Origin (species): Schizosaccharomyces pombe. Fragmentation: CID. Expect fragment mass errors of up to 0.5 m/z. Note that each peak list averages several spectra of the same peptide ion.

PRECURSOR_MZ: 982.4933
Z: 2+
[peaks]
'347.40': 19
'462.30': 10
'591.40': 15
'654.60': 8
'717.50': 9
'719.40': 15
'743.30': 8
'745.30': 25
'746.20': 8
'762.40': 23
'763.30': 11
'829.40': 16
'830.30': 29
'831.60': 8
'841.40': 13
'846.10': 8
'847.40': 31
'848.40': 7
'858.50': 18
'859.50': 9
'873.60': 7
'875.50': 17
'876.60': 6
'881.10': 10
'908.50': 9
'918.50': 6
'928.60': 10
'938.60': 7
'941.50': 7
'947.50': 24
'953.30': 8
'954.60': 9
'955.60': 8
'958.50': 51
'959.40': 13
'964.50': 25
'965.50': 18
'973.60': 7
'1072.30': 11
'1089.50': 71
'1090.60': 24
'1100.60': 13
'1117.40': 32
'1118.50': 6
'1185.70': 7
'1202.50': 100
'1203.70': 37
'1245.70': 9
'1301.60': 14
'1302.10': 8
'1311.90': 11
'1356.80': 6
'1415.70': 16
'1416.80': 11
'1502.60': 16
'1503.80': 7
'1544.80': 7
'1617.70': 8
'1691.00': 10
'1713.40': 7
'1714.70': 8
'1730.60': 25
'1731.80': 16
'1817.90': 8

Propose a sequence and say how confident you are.
1) LC(cam)FQNVLLEQQEDISK (99%)

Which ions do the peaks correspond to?
y3 (347.40); y4 (462.30); y5 (591.40); y6 (719.40); y7 (847.40); y9 (1089.50); y10 (1202.50); y11 (1301.60); y12 (1415.70); y14 (1691.00); y14++ (846.10); b6 (762.40); b7 (875.50); b9 (1117.40); b10 (1245.70); b12 (1502.60); b13 (1617.70); b14 (1730.60); b15 (1817.90); y7-H2O (829.40); y7-NH3 (830.30); y10-NH3 (1185.70); b6-NH3 (745.30); b7-NH3 (858.50); b9-NH3 (1100.60); b11-NH3 (1356.80); precursor-H2O++ (973.60); b6-NH3 isotope (746.20); b6 isotope (763.30); y7 isotope (848.40); b7-NH3 isotope (859.50); b7 isotope (876.60); y9 isotope (1090.60); b9 isotope (1118.50); y10 isotope (1203.70); y12 isotope (1416.80)

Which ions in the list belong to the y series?
y3, y4, y5, y6, y7, y9, y10, y11, y12 and y14.

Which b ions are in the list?
b6, b7, b9, b10, b12, b13, b14 and b15.

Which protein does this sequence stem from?
TATA-binding protein-associated factor mot1 (mot1, O43065), residues 657 to 672.

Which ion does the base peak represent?
Ion y10 is the peak at m/z 1202.50: the last 10 residues (LLEQQEDISK), charge 1+.